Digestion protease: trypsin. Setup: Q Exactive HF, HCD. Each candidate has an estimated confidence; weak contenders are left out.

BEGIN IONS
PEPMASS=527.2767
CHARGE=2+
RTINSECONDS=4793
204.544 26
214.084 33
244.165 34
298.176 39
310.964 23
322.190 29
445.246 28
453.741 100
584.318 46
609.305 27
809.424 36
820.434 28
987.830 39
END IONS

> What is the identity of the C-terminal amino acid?
K (lysine).

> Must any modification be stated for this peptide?
Yes, list lactylation on K3.

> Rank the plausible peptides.
FPK(lac)FSMPK
Confidence: 0.90

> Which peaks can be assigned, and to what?
453.741 (y7 2+), 298.176 (int PK(lac)), 809.424 (y6), 244.165 (y2), 445.246 (b3), 609.305 (y5)

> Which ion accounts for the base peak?
m/z 453.741 represents y7 2+, namely the last 7 residues (PKFSMPK), charge 2+.

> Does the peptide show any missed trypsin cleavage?
No missed sites.

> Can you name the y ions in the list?
y2, y5, y6 and y7.